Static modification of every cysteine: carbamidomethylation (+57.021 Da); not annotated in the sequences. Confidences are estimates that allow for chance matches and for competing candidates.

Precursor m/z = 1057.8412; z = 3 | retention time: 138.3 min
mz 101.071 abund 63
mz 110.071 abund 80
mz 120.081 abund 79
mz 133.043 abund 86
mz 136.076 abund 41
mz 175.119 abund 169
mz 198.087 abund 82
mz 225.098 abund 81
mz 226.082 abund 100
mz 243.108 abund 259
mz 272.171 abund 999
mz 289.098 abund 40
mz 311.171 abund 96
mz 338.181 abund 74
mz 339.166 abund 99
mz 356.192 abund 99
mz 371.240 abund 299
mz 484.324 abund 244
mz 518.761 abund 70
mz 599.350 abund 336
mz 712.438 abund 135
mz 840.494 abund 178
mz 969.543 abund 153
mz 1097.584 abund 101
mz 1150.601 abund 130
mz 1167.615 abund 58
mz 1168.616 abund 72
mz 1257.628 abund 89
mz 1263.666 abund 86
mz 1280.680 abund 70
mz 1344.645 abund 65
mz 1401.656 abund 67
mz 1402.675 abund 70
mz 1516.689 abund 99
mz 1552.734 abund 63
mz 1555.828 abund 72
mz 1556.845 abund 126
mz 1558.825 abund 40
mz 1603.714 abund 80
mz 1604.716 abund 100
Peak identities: {"y1": 175.119, "y2": 272.171, "y3": 371.240, "y4": 484.324, "y5": 599.350, "y6": 712.438, "y7": 840.494, "y8": 969.543, "y9": 1097.584, "y10": 1257.628, "y11": 1344.645, "y12": 1401.656, "y13": 1516.689, "y14": 1603.714, "b2": 243.108, "b3": 356.192, "b10": 1167.615, "b11": 1280.680, "b2-H2O": 225.098, "b2-NH3": 226.082, "b3-H2O": 338.181, "b3-NH3": 339.166, "b9-H2O++": 518.761, "b10-NH3": 1150.601, "b11-NH3": 1263.666, "a1": 101.071, "internal CQ": 289.098, "imm H": 110.071, "imm F": 120.081, "imm C(cam)": 133.043, "b10 M+1": 1168.616, "y14 M+1": 1604.716}
Best match: QNIAETLHFLLCGASN[Deamidated]GSCQEQIDLVPR (0.90)
Calculated monoisotopic mass: 3170.5125 Da
Explained intensity: 89%
Cleavages seen: 18 of 27
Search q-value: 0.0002
From protein: E3 ubiquitin-protein ligase TRIP12 (Trip12, G5E870)
Neutral mass: 3170.502 Da
Order not fixed by the main ion series: Q1-N2, A4-L10, C12-A14

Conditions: The sample under study is from Mus musculus. Sample conditions: strain: E14 embryonic stem cells; material: nuclear extract; genotype: endogenous N-terminal FLAG-HA-tagged Kat6b; treatment: FLAG affinity purification, bait KAT6B; extract: anti-FLAG pull-down eluate, in-gel trypsin digest. The protease here was trypsin. Measured on Orbitrap Fusion Lumos (HCD).